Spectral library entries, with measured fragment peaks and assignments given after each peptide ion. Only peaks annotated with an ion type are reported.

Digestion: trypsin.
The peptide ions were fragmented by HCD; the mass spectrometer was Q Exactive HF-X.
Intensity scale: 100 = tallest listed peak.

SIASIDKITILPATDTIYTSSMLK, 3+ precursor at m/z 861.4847
129.104=66 y1-H2O
130.088=30 y1-NH3
147.115=56 y1
173.131=62 a2
201.126=51 b2
385.174=36 PATD internal
565.310=25 y5
666.349=29 y6
705.360=34 y13-H2O++
714.366=58 y13++
828.494=26 b8
829.420=100 y7
911.530=29 b9-H2O
929.543=40 b9
942.512=27 y8
1024.622=43 b10-H2O
1042.631=57 b10
1155.717=50 b11
1158.582=27 y10
1259.622=32 y11
1427.729=82 y13
Reliability: very strong, 99%

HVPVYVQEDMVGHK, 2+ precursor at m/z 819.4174
110.073=15 imm. H
169.135=4 VP-CO internal
197.131=4 VP internal
209.142=95 a2
237.138=100 b2
284.176=1 y2
341.195=3 y3
360.198=4 PVY internal
391.205=2 YVQ internal
433.264=1 b4
459.269=2 VPVY internal
571.311=4 y5
603.289=1 y10++
686.342=3 y6
701.354=11 y12++
750.890=2 y13++
815.386=3 y7
926.420=1 y8-NH3
943.440=4 y8
1042.514=4 y9
1205.577=6 y10
1383.692=6 y12-H2O
1401.701=72 y12
Reliability: very strong, 99%

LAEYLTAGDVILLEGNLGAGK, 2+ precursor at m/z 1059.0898
129.104=28 y1-H2O
136.077=27 imm. Y
147.115=27 y1
157.135=16 a2
185.131=43 b2
185.167=18 VI-CO internal
204.137=26 y2
213.162=16 VI internal
293.117=14 EY internal
299.175=85 LGAG internal
314.175=72 b3
332.198=40 y4
364.155=33 AEY internal
445.283=16 y5
449.245=35 a4
477.241=56 b4
562.332=23 a5
590.325=21 b5
616.350=69 y7
673.365=22 b6-H2O
691.380=17 b6
744.409=15 b7-H2O
745.394=62 y8
858.481=53 y9
953.550=17 y10-H2O
971.564=70 y10
1084.648=64 y11
1183.722=21 y12
1298.743=19 y13
1355.772=100 y14
1426.806=50 y15
1527.863=72 y16
1640.940=19 y17
Reliability: very strong, 99%

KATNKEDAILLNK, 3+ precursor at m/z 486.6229
102.057=11 imm. E
129.104=100 y1-H2O
130.088=26 y1-NH3
147.115=45 y1
244.133=7 y2-NH3
261.159=21 y2
357.222=5 y3-NH3
374.247=11 y3
394.208=9 b7++
477.261=5 b9-H2O++
477.757=7 b9-NH3++
480.949=18 p-NH3+++
600.418=6 y5
629.865=6 y11++
665.382=12 y12++
671.462=6 y6
787.411=59 b7
Reliability: very strong, 99%

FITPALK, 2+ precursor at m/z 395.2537
120.083=100 imm. F
129.104=9 y1-H2O
130.088=5 y1-NH3
141.104=1 PA-CO internal
147.115=12 y1
169.100=7 PA internal
171.115=3 TP-CO internal
187.147=1 IT-CO internal
199.111=4 TP internal
214.650=2 y4++
215.142=3 IT internal
233.168=77 a2
242.190=3 y2-H2O
252.137=5 TPA-H2O internal
260.200=15 y2
261.163=13 b2
265.174=1 y5++
270.148=14 TPA internal
282.185=7 PAL internal
312.712=1 y6-H2O++
331.238=8 y3
362.210=3 b3
383.234=10 ITPA internal
386.247=3 p-H2O++
410.282=1 y4-H2O
428.292=28 y4
511.331=12 y5-H2O
529.341=58 y5
624.419=3 y6-H2O
642.428=12 y6
Reliability: very strong, 99%